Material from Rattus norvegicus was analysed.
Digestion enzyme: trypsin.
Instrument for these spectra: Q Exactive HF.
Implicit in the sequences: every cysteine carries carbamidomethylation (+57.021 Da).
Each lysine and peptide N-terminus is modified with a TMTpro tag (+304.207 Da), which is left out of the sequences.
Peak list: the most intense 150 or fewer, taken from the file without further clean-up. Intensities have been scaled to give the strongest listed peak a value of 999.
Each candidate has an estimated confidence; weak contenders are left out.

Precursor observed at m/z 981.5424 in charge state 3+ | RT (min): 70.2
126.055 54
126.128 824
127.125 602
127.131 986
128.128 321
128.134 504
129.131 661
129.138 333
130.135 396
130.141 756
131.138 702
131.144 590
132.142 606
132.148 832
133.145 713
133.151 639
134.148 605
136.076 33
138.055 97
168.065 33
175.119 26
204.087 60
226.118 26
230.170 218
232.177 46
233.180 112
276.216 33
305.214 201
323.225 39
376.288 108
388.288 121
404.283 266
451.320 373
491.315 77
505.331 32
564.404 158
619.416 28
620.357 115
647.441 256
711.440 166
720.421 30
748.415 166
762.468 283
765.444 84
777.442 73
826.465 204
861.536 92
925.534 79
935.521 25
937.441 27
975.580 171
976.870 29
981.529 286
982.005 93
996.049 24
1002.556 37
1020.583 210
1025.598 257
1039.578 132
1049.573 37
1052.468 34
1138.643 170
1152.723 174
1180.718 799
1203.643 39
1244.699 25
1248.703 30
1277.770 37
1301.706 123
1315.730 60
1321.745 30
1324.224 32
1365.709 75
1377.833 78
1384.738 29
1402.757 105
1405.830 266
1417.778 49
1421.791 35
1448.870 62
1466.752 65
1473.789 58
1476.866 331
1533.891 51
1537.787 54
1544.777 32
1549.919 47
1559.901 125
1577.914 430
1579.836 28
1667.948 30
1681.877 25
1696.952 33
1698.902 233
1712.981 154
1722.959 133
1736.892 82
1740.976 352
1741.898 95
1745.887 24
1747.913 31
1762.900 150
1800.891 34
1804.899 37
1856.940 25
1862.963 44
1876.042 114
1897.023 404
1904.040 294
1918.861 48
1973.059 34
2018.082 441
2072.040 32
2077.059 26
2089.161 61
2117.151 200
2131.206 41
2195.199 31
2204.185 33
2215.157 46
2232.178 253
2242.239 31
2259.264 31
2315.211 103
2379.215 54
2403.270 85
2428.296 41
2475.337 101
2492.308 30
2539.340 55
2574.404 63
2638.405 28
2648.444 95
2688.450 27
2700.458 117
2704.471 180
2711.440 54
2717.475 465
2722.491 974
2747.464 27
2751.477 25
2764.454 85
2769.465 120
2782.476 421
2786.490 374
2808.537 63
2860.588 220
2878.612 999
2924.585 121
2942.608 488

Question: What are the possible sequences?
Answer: VSEQKPQATYYNVDM[Oxidation]LK
P(correct): 99%
Alternative assignments: n/a

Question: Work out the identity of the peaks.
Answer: 451.320 = y1, 564.404 = y2, 711.440 = y3, 826.465 = y4, 925.534 = y5, 1039.578 = y6, 1365.709 = y8, 1466.752 = y9, 1537.787 = y10, 1762.900 = y12, 2195.199 = y13, 2539.340 = y16, 404.283 = b1, 491.315 = b2, 620.357 = b3, 748.415 = b4, 1180.718 = b5, 1277.770 = b6, 1405.830 = b7, 1476.866 = b8, 1577.914 = b9, 1740.976 = b10, 1904.040 = b11, 2018.082 = b12, 2117.151 = b13, 2232.178 = b14, 2379.215 = b15, 2492.308 = b16, 647.441 = y3-64, 762.468 = y4-64, 861.536 = y5-64, 975.580 = y6-64, 1138.643 = y7-64, 1301.706 = y8-64, 1402.757 = y9-64, 1473.789 = y10-64, 1698.902 = y12-64, 1745.887 = y12-17, 2131.206 = y13-64, 2259.264 = y14-64, 2475.337 = y16-64, 1559.901 = b9-18, 1722.959 = b10-18, 2215.157 = b14-17, 2315.211 = b15-64, 2428.296 = b16-64, 376.288 = a1, 720.421 = a4, 1152.723 = a5, 1377.833 = a7, 1448.870 = a8, 1549.919 = a9, 1712.981 = a10, 1876.042 = a11, 2089.161 = a13, 2204.185 = a14, 2942.608 = parent, 777.442 = int SEQK, 136.076 = immonium Y, 305.214 = cleaved tag, 126.128 = reporter, 127.125 = reporter, 127.131 = reporter, 128.128 = reporter, 128.134 = reporter, 129.131 = reporter, 129.138 = reporter, 130.135 = reporter, 130.141 = reporter, 131.138 = reporter, 131.144 = reporter, 132.142 = reporter, 132.148 = reporter, 133.145 = reporter, 133.151 = reporter, 134.148 = reporter

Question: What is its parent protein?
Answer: SH3-containing GRB2-like protein 3-interacting protein 1 (Sgip1, P0DJJ3), residues 658 to 674 (shared; other genes: 1).

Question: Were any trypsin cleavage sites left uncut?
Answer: There are none.